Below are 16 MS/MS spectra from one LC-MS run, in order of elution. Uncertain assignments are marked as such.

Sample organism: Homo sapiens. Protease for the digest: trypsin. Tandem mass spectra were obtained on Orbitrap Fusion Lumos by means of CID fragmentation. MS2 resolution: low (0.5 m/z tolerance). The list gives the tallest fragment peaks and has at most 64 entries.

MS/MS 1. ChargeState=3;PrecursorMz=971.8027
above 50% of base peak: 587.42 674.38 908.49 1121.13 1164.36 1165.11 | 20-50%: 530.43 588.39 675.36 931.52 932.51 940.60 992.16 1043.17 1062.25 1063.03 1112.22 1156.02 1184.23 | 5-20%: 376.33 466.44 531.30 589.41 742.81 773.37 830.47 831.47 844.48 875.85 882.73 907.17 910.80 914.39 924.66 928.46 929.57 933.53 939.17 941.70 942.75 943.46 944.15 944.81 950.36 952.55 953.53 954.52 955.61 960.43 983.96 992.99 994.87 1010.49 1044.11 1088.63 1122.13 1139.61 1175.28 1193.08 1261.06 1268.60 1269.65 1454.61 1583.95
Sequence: (+229.16)-TYASTEQEQ(+0.98)DAEENGVTGVSGPGK(+229.16) (prob. 0.50); else (+229.16)-TYASTEQEQDAEEN(+0.98)GVTGVSGPGK(+229.16) (prob. 0.45)
Same sequence; the site is what is uncertain.
Protein match: Multidrug resistance-associated protein 1 (ABCC1, P33527) | Observed mass: 2912.386 Da
Identified fragments for the leading candidate: 1164.36 -> b20^2, 587.42 -> y4, 674.38 -> y5, 530.43 -> y3, 992.16 -> b16^2, 675.36 -> y5 iso1, 931.52 -> y8, 830.47 -> y7, 943.46 -> y17-18^2, 952.55 -> y17^2, 1268.60 -> b9, 773.37 -> y6, 1454.61 -> b11, 831.47 -> y7 iso1, 1010.49 -> b7, 1175.28 -> y21^2, 531.30 -> y3 iso1, 376.33 -> y1, 1139.61 -> b8

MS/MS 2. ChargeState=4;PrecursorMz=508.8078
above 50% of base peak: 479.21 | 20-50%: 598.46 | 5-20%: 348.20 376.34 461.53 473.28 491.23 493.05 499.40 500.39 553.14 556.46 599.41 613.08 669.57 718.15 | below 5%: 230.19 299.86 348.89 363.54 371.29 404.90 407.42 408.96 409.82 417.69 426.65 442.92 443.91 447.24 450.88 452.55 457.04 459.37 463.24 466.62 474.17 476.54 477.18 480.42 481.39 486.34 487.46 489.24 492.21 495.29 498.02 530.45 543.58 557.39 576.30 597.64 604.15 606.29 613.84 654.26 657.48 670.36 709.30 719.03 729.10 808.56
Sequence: (+229.16)-VLGVPIIVQASQAEK(+229.16) with a sodium ion in place of a proton (+21.982 Da) (unlocalised) (prob. 0.90)
Protein match: RNA-binding protein 39 (RBM39, Q14498) | Observed mass: 2031.202 Da
Identified fragments: 598.46 -> b4 or y3, 718.15 -> y11^2 or b12^2, 613.08 -> y9^2, 499.40 -> b3, 556.46 -> y8^2, 669.57 -> y10^2, 376.34 -> y1, 461.53 -> b7^2, 808.56 -> b6, 442.92 -> y6^2

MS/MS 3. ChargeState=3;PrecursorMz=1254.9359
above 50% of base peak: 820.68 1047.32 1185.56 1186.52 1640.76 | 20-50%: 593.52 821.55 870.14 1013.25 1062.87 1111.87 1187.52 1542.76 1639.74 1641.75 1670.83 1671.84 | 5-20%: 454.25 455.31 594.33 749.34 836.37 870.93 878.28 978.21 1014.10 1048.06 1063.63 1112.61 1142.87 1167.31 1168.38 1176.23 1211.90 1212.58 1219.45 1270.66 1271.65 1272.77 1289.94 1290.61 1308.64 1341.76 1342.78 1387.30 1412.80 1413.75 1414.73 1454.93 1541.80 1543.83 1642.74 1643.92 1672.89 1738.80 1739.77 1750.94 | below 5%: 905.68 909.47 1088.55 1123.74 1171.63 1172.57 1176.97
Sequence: (+229.16)-LGLGIDEDEVAAEEPN(+0.98)AAVPDEIPPLEGDEDASR (prob. 0.80); else another sequence or form (prob. 0.20)
Observed mass: 3761.786 Da
Identified fragments: 1185.56 -> y11, 820.68 -> y15^2, 1186.52 -> y11 iso1, 1047.32 -> y20^2, 1640.76 -> y15 iso1, 593.52 -> y11^2, 1639.74 -> y15, 1062.87 -> b19^2, 1111.87 -> y21^2, 1670.83 -> b14, 1013.25 -> b18^2, 1542.76 -> y14, 870.14 -> y16^2, 1541.80 -> b13, 1341.76 -> b11, 1270.66 -> b10, 1543.83 -> y14 iso1, 1342.78 -> b11 iso1, 1211.90 -> y23^2, 1412.80 -> b12, 1271.65 -> b10 iso1, 1289.94 -> b23^2, 1176.23 -> y22^2, 749.34 -> y7, 878.28 -> y8, 1739.77 -> y16 iso1, 1738.80 -> y16, 905.68 -> y17^2, 909.47 -> b7-18, 1088.55 -> y10, 1171.63 -> b9

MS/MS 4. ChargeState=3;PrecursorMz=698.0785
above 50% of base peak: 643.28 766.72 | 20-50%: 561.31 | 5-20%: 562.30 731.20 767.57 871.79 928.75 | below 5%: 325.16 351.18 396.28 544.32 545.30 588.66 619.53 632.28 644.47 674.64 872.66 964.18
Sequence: (+229.16)-K(+229.16)LAYVAAGDLAPINAF (prob. 0.90)
Monoisotopic mass: 2091.2134 Da | Share of listed intensity explained: 55% | Protein match: Ubiquitin-like modifier-activating enzyme 1 (UBA1, P22314) | Observed mass: 2091.214 Da
Identified fragments: 766.72 -> b11^2, 561.31 -> y5, 871.79 -> b13^2, 562.30 -> y5 iso1, 731.20 -> b10^2, 928.75 -> b14^2, 544.32 -> y5-17, 545.30 -> y5-17 iso1, 351.18 -> y3

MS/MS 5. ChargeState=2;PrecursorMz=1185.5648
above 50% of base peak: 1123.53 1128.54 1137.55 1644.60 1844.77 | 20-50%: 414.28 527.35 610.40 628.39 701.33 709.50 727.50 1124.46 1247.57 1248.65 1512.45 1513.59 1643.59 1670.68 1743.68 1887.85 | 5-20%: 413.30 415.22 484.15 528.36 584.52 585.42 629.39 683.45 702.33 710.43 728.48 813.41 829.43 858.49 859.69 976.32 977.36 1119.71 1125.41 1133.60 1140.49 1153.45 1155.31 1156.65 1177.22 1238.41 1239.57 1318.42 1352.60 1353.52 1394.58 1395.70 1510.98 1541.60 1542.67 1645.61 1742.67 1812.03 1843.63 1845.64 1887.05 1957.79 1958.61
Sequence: (+229.16)-ALITVMC(+57.02)NDFFQGC(+57.02)PDRP (prob. 0.99)
Monoisotopic mass: 2369.1169 Da | Share of listed intensity explained: 45% | Protein match: Protein S100-A2 (S100A2, P29034) | Observed mass: 2369.115 Da
Identified fragments: 1123.53 -> y9, 1124.46 -> y9 iso1, 628.39 -> b4, 1247.57 -> b9, 414.28 -> b2, 727.50 -> b5, 527.35 -> b3, 701.33 -> y6, 709.50 -> b5-18, 1643.59 -> y13, 1512.45 -> y12, 610.40 -> b4-18, 858.49 -> b6, 1238.41 -> y10, 1352.60 -> y11, 976.32 -> y8, 702.33 -> y6 iso1, 1394.58 -> b10, 629.39 -> b4 iso1, 1843.63 -> y15, 1742.67 -> y14, 728.48 -> b5 iso1, 415.22 -> b2 iso1, 829.43 -> y7, 484.15 -> y4, 710.43 -> b5-18 iso1, 1239.57 -> y10 iso1, 528.36 -> b3 iso1, 813.41 -> y13-18^2, 1541.60 -> b11

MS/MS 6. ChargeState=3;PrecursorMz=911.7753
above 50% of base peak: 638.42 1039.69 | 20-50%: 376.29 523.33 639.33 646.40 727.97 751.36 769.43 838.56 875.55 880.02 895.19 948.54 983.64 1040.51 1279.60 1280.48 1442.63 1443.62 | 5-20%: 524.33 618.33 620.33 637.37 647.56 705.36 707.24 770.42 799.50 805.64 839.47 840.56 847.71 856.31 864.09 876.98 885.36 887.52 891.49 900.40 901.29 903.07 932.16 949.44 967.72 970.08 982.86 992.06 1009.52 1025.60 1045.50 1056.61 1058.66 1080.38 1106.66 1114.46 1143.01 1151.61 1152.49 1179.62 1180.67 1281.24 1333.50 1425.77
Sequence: C(+57.02)SAIWSEDGC(+57.02)IYPATIASIDFK(+229.16) (prob. 0.99)
Monoisotopic mass: 2732.3029 Da | Share of listed intensity explained: 54% | Protein match: Survival motor neuron protein (SMN1, Q16637) | Observed mass: 2732.304 Da
Identified fragments: 1039.69 -> b19-18^2, 638.42 -> y3, 523.33 -> y2, 948.54 -> b17^2, 1442.63 -> b12, 727.97 -> y11^2, 1443.62 -> b12 iso1, 1280.48 -> b11 iso1, 1279.60 -> b11, 838.56 -> y5, 639.33 -> y3 iso1, 646.40 -> y10^2, 751.36 -> y4, 376.29 -> y1, 1179.62 -> b21^2, 992.06 -> b18^2, 524.33 -> y2 iso1, 618.33 -> b5, 839.47 -> y5 iso1, 1151.61 -> y18^2, 1058.66 -> y17^2, 705.36 -> b6

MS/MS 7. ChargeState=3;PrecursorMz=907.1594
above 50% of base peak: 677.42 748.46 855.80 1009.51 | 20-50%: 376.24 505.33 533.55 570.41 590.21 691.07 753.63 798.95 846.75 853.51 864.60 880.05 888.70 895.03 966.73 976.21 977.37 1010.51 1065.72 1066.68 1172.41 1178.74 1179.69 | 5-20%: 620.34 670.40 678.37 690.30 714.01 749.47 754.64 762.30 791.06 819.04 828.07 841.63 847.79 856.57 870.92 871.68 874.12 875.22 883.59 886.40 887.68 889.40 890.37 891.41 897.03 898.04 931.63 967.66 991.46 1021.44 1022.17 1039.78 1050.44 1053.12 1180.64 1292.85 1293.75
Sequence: (+229.16)-LNLPSVLVLNSC(+57.02)GITC(+57.02)AGDEK(+229.16) selected as M+1 (prob. 0.98)
Monoisotopic mass: 2717.4498 Da | Share of listed intensity explained: 60% | Protein match: Tubulin-specific chaperone cofactor E-like protein (TBCEL, Q5QJ74) | Observed mass: 2718.456 Da (M+1 peak)
Identified fragments: 1009.51 -> y7, 855.80 -> b14^2, 677.42 -> y4, 748.46 -> y5, 1065.72 -> b8, 1179.69 -> y9, 1010.51 -> y7 iso1, 1178.74 -> b9, 853.51 -> b6, 533.55 -> b8^2, 966.73 -> b7, 1066.68 -> b8 iso1, 376.24 -> y1, 798.95 -> b13^2, 1172.41 -> b20^2, 505.33 -> y2, 846.75 -> b14-18^2, 570.41 -> b3, 967.66 -> b7 iso1, 891.41 -> y6-17, 714.01 -> y11^2, 1292.85 -> b10, 1180.64 -> y9 iso1, 749.47 -> y5 iso1, 620.34 -> y3, 678.37 -> y4 iso1, 1293.75 -> b10 iso1, 991.46 -> y7-18, 897.03 -> b15-18^2, 670.40 -> y10^2

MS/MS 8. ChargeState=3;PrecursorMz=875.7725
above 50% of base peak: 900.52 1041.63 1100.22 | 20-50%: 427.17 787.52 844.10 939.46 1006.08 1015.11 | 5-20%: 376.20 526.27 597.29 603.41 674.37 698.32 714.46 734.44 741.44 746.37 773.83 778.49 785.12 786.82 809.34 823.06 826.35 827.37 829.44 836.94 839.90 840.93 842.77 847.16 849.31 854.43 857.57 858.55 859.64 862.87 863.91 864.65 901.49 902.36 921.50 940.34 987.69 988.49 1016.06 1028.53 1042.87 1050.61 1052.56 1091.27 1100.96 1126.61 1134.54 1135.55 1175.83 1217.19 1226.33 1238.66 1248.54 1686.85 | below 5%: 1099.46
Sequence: (+229.16)-ISGNLDAPEGGFDAILQTAVC(+47.98)TR (prob. 0.90)
Monoisotopic mass: 2624.2955 Da | Share of listed intensity explained: 70% | Protein match: Integrin beta-4 (ITGB4, P16144) | Observed mass: 2624.296 Da
Identified fragments: 900.52 -> b7 or b16^2, 1100.22 -> b20^2, 1041.63 -> b19-18^2, 787.52 -> b14^2, 844.10 -> b15^2, 1015.11 -> b18^2, 1006.08 -> b18-18^2, 939.46 -> y8, 427.17 -> y3, 826.35 -> y7, 1226.33 -> b22^2, 854.43 -> y16-18^2, 698.32 -> y6, 1091.27 -> b20-18^2, 829.44 -> b6, 1175.83 -> b21^2, 1217.19 -> b22-18^2, 1050.61 -> b19^2, 940.34 -> y8 iso1, 526.27 -> y4, 921.50 -> y8-18, 809.34 -> y7-17, 778.49 -> b14-18^2, 1126.61 -> b9, 714.46 -> b5, 597.29 -> y5, 1238.66 -> y11, 741.44 -> y14-18^2, 827.37 -> y7 iso1, 1052.56 -> y9, 1686.85 -> b15

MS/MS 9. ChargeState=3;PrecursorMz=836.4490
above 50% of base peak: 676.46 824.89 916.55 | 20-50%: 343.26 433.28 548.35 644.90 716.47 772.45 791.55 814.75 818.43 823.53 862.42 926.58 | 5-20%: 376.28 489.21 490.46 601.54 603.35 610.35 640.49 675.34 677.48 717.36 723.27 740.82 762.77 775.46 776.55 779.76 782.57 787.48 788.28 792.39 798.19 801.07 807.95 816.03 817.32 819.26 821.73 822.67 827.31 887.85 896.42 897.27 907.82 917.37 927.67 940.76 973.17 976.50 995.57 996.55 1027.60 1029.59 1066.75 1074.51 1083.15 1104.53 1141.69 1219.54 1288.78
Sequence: (+229.16)-IPYLPITNFN(+0.98)QNWQDGK(+229.16) (prob. 0.90); else (+229.16)-IPYLPITNFNQ(+0.98)NWQDGK(+229.16) (prob. 0.05)
Same sequence; the site is what is uncertain.
Monoisotopic mass: 2506.3262 Da | Share of listed intensity explained: 56% | Protein match: Filamin-B (FLNB, O75369) | Observed mass: 2506.325 Da
Identified fragments for the leading candidate: 916.55 -> b13^2, 676.46 -> y4, 716.47 -> b4, 926.58 -> b6, 791.55 -> y11^2, 548.35 -> y3, 862.42 -> y5, 644.90 -> b9^2, 823.53 -> b12^2, 433.28 -> y2, 343.26 -> b1, 376.28 -> y1, 976.50 -> y6, 896.42 -> y13^2, 1083.15 -> y16^2, 1027.60 -> b7, 1219.54 -> y8, 782.57 -> y11-18^2, 603.35 -> b3, 740.82 -> y10^2, 1141.69 -> b8, 1288.78 -> b9, 717.36 -> b4 iso1, 677.48 -> y4 iso1, 610.35 -> y8^2, 1066.75 -> b16^2, 927.67 -> b6 iso1, 1104.53 -> y7

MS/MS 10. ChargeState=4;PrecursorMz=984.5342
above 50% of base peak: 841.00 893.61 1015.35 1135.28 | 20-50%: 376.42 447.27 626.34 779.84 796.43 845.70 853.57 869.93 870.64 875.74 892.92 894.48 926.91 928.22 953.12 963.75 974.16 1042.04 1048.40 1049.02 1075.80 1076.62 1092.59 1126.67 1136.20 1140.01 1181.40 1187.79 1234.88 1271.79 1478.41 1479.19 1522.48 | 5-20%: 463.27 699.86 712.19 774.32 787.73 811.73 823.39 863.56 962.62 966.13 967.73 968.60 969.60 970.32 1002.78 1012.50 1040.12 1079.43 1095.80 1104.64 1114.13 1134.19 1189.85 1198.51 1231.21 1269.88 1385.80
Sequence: (+229.16)-N(+0.98)NK(+229.16)EPIIEDILNLESSPTASGSSVSPGLYSK(+229.16) (prob. 0.40); else (+229.16)-NN(+0.98)K(+229.16)EPIIEDILNLESSPTASGSSVSPGLYSK(+229.16) (prob. 0.35); else (+229.16)-NNK(+229.16)EPIIEDILN(+0.98)LESSPTASGSSVSPGLYSK(+229.16) (prob. 0.10); else another sequence or form (prob. 0.15)
Same sequence; the site is what is uncertain.
Protein match: Fermitin family homolog 1 (FERMT1, Q9BQL6) | Observed mass: 3934.108 Da
Identified fragments for the leading candidate: 893.61 -> y6, 1135.28 -> b16^2, 926.91 -> b12^2, 1048.40 -> b14^2, 894.48 -> y6 iso1, 447.27 -> y6^2, 1042.04 -> y19^2, 626.34 -> y3, 376.42 -> y1, 796.43 -> y5, 1478.41 -> b24^2, 699.86 -> b8^2 or y12^2, 962.62 -> y7-18, 463.27 -> y2, 1269.88 -> y23^2 or b19^2

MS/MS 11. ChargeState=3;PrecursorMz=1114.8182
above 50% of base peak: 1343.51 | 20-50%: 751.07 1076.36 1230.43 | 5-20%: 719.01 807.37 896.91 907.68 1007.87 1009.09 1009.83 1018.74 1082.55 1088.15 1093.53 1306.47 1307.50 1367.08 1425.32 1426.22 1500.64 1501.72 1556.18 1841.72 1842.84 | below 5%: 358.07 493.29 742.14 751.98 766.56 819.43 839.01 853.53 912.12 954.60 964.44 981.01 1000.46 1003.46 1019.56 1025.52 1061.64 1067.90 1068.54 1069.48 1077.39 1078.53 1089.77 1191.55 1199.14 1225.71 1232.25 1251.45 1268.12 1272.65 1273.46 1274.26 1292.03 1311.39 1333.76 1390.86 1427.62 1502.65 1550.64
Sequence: (+229.16)-N(+0.98)GEEGMDIDDPFSGFPMGM(+15.99)GGFTNVNFGR selected as M+1 (prob. 0.70); else another sequence or form (prob. 0.30)
Observed mass: 3341.433 Da (M+1 peak)
Identified fragments: 751.07 -> y14^2, 1076.36 -> b8, 1425.32 -> b25^2, 1009.83 -> y19-17^2 or y19-18^2, 1306.47 -> b10, 1842.84 -> b15 iso1, 807.37 -> y7, 1500.64 -> y14, 1841.72 -> b15, 1068.54 -> y10, 1191.55 -> b9, 1268.12 -> b22^2, 493.29 -> y4, 1550.64 -> b12, 1077.39 -> b8 iso1, 1272.65 -> y12

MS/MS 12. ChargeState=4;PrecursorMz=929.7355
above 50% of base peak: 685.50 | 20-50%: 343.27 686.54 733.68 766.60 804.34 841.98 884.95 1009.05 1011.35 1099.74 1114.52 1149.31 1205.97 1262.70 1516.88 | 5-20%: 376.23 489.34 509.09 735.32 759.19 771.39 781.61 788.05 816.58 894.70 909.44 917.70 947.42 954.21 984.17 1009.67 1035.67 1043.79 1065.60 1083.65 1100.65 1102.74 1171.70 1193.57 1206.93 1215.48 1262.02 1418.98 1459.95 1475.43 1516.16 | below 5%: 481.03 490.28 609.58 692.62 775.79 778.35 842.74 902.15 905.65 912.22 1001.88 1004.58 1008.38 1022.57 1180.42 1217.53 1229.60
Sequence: (+229.16)-TC(+57.02)GDVLDNLK(+229.16)GDC(+57.02)YQVLIEDC(+47.98)IPVLK(+229.16) (prob. 0.85); else another sequence or form (prob. 0.15)
Monoisotopic mass: 3714.9127 Da | Share of listed intensity explained: 44% | Protein match: Spermine synthase (SMS, P52788) | Observed mass: 3714.913 Da
Identified fragments: 685.50 -> y4, 1099.74 -> b15^2, 1205.97 -> b17^2, 1149.31 -> b16^2, 686.54 -> y4 iso1, 343.27 -> y4^2, 781.61 -> y5-17, 376.23 -> y1, 1262.02 -> b18^2, 788.05 -> b10^2, 489.34 -> y2, 1516.16 -> b22^2, 1459.95 -> b21^2, 816.58 -> b11^2, 954.21 -> b13^2, 1035.67 -> b14^2, 1193.57 -> y8, 490.28 -> y2 iso1, 905.65 -> y13^2, 1217.53 -> b9

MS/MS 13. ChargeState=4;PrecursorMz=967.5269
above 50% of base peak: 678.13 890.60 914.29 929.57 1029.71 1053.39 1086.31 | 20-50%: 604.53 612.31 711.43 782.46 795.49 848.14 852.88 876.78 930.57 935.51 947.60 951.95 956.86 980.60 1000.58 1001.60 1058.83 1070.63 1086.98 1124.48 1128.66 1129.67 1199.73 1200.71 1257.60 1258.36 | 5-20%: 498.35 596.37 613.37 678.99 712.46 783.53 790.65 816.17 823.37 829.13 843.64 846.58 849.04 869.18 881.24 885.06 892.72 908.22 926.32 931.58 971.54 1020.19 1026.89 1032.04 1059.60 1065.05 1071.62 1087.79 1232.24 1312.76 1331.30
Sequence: (+229.16)-VIGTLEEVHM(+15.99)PQN(+0.98)GINHPGITALAQAFAVNPLLR (prob. 0.70); else (+229.16)-VIGTLEEVHM(+15.99)PQNGINHPGITALAQAFAVNPLLR selected as M+1 (prob. 0.10); else another sequence or form (prob. 0.20)
The 1 Da shift has two readings: isotope or deamidation.
Observed mass: 3866.078 Da
Identified fragments for the leading candidate: 929.57 -> y8, 678.13 -> b10^2, 1257.60 -> y24^2, 1058.83 -> y20^2 or b17^2, 930.57 -> y8 iso1, 604.53 -> b9^2, 848.14 -> b13^2, 612.31 -> y5, 711.43 -> y6, 956.86 -> b25^3, 1000.58 -> y9, 1128.66 -> y10, 1199.73 -> y11, 782.46 -> y7, 1070.63 -> b8, 1086.98 -> y21^2, 1129.67 -> y10 iso1, 1001.60 -> y9 iso1, 876.78 -> y17^2 or b14^2, 1200.71 -> y11 iso1, 712.46 -> y6 iso1, 783.53 -> y7 iso1, 498.35 -> y4, 613.37 -> y5 iso1, 1071.62 -> b8 iso1, 1312.76 -> y12, 971.54 -> b7

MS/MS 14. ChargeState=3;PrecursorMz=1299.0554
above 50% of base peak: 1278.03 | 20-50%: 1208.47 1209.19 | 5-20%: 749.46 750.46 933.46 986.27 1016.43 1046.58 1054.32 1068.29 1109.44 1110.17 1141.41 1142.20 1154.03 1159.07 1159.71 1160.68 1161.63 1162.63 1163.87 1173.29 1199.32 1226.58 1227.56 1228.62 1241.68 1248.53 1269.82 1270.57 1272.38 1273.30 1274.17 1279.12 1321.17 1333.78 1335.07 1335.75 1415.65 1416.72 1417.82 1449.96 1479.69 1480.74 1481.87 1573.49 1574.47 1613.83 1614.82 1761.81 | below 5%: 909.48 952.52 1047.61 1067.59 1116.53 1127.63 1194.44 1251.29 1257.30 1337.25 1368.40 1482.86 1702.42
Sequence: (+229.16)-SIFGDALLIEPLDK(+229.16)YPLAPGVPLPSPQDLM(+15.99)GR selected as M+1 (prob. 0.90)
Monoisotopic mass: 3893.1418 Da | Share of listed intensity explained: 30% | Protein match: 1-phosphatidylinositol 4,5-bisphosphate phosphodiesterase beta-3 (PLCB3, Q01970) | Observed mass: 3894.144 Da (M+1 peak)
Identified fragments: 1208.47 -> b18^2, 749.46 -> b5, 1479.69 -> y14, 1141.41 -> y19^2, 1226.58 -> y11, 1480.74 -> y14 iso1, 1159.71 -> b9, 1046.58 -> b8, 933.46 -> b7, 1160.68 -> b9 iso1, 1614.82 -> b13 iso1, 1573.49 -> y27^2, 750.46 -> b5 iso1, 1613.83 -> b13, 1016.43 -> y9, 1067.59 -> b15^2, 1368.40 -> y23^2, 1047.61 -> b8 iso1

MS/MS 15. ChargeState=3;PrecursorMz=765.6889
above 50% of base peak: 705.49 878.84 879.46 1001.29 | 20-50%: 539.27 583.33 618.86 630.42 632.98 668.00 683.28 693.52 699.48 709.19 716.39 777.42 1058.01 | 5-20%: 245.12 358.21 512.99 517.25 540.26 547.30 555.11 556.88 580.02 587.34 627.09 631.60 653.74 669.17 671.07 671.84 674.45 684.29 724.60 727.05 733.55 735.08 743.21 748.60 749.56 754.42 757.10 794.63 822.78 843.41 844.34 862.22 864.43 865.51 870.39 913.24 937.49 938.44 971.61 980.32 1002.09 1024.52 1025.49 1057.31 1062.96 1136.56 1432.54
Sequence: (+229.16)-MGVLFC(+57.02)SSC(+57.02)C(+57.02)PDLPFIY (prob. 0.90)
Monoisotopic mass: 2294.0447 Da | Share of listed intensity explained: 29% | Protein match: Periodic tryptophan protein 1 homolog (PWP1, Q13610) | Observed mass: 2294.045 Da
Identified fragments: 878.84 -> b13^2, 1001.29 -> b15^2, 539.27 -> y4, 716.39 -> b10^2, 630.42 -> b4, 777.42 -> b5, 547.30 -> b8-18^2, 864.43 -> y7, 1024.52 -> y8 or b7, 937.49 -> b6, 540.26 -> y4 iso1, 517.25 -> b3, 631.60 -> b4 iso1

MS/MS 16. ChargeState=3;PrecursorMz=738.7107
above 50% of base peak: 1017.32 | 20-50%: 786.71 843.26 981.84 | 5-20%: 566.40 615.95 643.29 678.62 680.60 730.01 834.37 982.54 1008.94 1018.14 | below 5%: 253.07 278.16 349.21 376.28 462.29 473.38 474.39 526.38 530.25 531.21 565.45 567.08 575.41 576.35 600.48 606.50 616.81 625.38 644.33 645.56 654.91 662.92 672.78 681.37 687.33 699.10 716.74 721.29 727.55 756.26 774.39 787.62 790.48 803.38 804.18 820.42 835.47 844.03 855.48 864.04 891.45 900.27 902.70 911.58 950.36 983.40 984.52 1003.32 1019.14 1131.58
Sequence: (+229.16)-FDDLNPEAVEVLLNYAY (prob. 0.90)
Monoisotopic mass: 2213.1095 Da | Share of listed intensity explained: 69% | Protein match: Influenza virus NS1A-binding protein (IVNS1ABP, Q9Y6Y0) | Observed mass: 2213.110 Da
Identified fragments: 1017.32 -> b16^2, 981.84 -> b15^2, 786.71 -> b12^2, 843.26 -> b13^2, 680.60 -> b10^2, 730.01 -> b11^2, 615.95 -> b9^2, 566.40 -> b8^2, 834.37 -> b5, 643.29 -> y5, 835.47 -> b5 iso1, 530.25 -> y4, 756.26 -> y6, 855.48 -> y7, 349.21 -> a1, 644.33 -> y5 iso1, 1131.58 -> b8